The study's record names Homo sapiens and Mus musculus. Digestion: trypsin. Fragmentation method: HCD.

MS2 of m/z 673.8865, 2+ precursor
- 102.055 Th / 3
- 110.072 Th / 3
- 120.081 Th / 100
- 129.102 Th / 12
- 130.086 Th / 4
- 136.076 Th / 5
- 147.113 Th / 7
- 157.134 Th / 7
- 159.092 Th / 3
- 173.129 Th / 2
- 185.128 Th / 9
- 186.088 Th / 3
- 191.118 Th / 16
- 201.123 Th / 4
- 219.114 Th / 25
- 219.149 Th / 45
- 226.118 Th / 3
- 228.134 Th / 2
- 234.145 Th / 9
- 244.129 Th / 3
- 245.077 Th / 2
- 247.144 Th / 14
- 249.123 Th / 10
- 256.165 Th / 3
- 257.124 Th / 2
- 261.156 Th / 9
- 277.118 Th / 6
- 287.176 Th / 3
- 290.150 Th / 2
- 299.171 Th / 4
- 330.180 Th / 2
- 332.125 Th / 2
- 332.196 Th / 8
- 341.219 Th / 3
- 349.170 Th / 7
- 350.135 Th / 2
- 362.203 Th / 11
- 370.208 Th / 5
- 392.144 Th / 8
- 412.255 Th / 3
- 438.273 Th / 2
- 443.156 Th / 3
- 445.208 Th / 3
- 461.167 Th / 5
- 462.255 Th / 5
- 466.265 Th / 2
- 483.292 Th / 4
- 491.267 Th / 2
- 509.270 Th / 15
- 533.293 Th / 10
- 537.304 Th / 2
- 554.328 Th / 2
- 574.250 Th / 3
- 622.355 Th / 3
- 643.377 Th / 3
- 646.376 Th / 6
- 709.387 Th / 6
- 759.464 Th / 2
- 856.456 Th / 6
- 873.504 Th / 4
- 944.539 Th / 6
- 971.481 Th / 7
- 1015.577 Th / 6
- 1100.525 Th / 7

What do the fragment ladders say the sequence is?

The uncharged mass of the precursor at m/z 673.8865 (2+) is 1345.758 Da.

From a start of water plus a proton (19.018), the y ions read from the C-terminal end:
y1 147.113: +128.095 = K
y2 234.145: +87.032 = S
y3 349.170: +115.025 = D
y4 462.255: +113.085 = L/I
y5 533.293: +71.038 = A
y6 646.376: +113.083 = L/I
y7 759.464: +113.088 = L/I
y8 873.504: +114.040 = N
y9 944.539: +71.035 = A
y10 1015.577: +71.038 = A
Mass difference, last y ion to MH+: 331.19 = a gap of unknown composition

b series (read from the N-terminus; start 1.007, a proton):
b2 219.114: +218.107 = a gap that fits A + F (order open)
b3 332.196: +113.082 = L/I

So far the sequence reads <gap 218.107>LAANLLALDSK, with masses in place of the unread parts. L = Leu or Ile.

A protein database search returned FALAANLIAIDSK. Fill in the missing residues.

FA weighs 218.106, for the gap of 218.107.
Total: 1345.761 Da calculated, 1345.758 Da from the precursor.

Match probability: 0.99
Fragment matches:
120.081 → Imm-F
219.114 → b2
191.118 → a2
129.102 → y1-18
533.293 → y5
185.128 → int AL
234.145 → y2
332.196 → b3
349.170 → y3
157.134 → int AL-28
147.113 → y1
646.376 → y6
944.539 → y9
1015.577 → y10
462.255 → y4
370.208 → int LAAN
299.171 → int ANL
130.086 → y1-17
873.504 → y8
412.255 → int ANLI
186.088 → int AN
256.165 → int ALA
341.219 → int NLI
759.464 → y7
257.124 → int AAN
228.134 → int NL